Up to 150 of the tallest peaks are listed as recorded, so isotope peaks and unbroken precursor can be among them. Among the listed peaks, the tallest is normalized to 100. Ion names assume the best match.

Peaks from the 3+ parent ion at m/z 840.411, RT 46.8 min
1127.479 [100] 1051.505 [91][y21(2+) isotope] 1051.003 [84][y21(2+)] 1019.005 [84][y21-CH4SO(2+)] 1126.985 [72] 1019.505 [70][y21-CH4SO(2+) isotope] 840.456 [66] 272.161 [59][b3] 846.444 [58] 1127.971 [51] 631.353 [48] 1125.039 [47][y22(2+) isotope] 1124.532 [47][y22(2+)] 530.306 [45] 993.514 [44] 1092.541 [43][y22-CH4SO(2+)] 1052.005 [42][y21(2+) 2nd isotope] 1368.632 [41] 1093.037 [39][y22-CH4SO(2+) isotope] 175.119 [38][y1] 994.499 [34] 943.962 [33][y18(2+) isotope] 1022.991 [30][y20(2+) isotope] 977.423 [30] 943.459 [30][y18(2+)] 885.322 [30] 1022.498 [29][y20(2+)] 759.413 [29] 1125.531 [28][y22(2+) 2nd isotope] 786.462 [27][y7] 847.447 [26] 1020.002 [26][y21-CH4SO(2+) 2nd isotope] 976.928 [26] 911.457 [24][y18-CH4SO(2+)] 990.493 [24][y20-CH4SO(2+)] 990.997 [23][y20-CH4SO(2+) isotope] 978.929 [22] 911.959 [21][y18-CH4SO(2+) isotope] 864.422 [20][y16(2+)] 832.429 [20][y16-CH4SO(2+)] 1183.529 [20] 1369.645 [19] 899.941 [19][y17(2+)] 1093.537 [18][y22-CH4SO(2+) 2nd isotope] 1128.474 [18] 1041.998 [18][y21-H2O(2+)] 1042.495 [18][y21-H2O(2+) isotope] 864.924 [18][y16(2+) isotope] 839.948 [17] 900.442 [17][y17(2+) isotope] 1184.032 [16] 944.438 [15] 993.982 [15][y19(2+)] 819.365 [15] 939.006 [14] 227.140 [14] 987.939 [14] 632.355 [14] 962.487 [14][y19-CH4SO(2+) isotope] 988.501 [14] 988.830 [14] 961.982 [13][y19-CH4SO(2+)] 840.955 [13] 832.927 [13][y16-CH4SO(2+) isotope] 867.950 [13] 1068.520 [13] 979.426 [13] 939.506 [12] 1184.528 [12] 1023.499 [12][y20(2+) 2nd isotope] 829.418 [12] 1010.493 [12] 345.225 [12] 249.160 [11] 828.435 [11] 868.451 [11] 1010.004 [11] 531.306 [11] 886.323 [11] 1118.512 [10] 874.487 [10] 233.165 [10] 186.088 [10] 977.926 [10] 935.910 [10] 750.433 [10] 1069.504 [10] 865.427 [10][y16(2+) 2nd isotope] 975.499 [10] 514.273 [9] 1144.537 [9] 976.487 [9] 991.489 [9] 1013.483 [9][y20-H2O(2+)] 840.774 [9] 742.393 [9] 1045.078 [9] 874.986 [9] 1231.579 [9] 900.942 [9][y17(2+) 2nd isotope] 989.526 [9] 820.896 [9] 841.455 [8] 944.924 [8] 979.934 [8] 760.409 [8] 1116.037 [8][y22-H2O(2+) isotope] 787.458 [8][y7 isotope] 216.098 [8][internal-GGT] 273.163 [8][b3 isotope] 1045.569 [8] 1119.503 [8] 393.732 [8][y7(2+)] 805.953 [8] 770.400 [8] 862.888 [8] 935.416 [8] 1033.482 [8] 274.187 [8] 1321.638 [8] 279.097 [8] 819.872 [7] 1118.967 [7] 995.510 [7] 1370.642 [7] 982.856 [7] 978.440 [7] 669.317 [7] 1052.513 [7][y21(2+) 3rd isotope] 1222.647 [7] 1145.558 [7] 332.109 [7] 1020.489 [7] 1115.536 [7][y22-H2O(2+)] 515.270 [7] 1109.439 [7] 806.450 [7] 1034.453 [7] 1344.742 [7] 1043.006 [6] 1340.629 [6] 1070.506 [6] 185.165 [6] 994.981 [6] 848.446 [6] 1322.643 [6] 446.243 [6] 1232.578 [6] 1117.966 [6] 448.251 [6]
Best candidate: TGLFGGTSASTAM(+15.99)SVYADTVGPTRR
ID confidence: 0.90
Elemental formula: C106H171N31O38S
Theoretical neutral mass: 2518.2122 Da
Bonds covered: 9 of 24
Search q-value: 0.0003
Protein: Short-chain oxidoreductase (FRAAL4427, Q0RHF9)
Order taken from the database: T1-L3, S10-D18, T19-R24

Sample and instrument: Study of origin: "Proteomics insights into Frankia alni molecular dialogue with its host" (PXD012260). Biological source: Frankia alni ACN14a. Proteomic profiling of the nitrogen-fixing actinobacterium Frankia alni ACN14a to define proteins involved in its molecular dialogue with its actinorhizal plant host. Proteins briefly run into SDS-PAGE, excised as a single band, trypsin-digested; peptides analysed by nanoLC-MS/MS on a Q Exactive HF. Recorded for this sample: strain: ACN14a. The peptides come from proteins digested with trypsin.